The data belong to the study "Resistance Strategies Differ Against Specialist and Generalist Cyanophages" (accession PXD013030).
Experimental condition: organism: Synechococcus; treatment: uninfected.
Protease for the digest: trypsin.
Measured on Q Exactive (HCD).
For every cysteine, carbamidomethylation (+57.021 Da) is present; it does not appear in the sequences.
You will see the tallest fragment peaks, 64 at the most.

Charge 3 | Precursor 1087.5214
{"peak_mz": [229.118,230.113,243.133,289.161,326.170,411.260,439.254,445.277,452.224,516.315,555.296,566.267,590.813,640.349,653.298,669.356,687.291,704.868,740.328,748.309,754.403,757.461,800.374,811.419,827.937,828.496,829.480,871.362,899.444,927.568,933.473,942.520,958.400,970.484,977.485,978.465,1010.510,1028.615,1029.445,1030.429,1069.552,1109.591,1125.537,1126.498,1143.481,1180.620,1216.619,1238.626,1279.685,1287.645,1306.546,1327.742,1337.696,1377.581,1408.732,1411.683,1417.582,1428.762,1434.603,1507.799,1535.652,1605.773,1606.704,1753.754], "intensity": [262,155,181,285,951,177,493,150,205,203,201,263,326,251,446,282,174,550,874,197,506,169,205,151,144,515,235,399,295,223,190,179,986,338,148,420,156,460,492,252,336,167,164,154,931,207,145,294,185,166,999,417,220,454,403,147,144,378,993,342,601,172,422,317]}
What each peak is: y2 +NR 289.16, y3 +Y 452.22, y4 +N 566.27, y5 +S 653.30, y6 +S 740.33, y7 +M 871.36, y8 +S 958.40, y9 +A 1029.45, y10 +N 1143.48, y11 +Y 1306.55, y12 +A 1377.58, y13 +G 1434.60, y14 +T 1535.65, y16 +FA 1753.75, b2 +DL 229.12, b3 +P 326.17, b4 +L 439.25, b10 1010.51, b11 +D 1125.54, b12 +I 1238.63, b13 +V 1337.70, b14 +A 1408.73, b15 +V 1507.80, y13-17 1417.58, a4 411.26, int TQ 230.11
Interpretation: DLPLPTTQSGDIVAVFATGAYNASMSSNYNR
Assignment confidence: 99%
Mods: none
Monoisotopic mass: 3259.5456 Da
Error: -1.0 ppm
Bond coverage: 22 of 30
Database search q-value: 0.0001
Precursor neutral mass: 3259.542 Da
Order taken from the database: D1-L2, P5-G10, F16-A17, N30-R31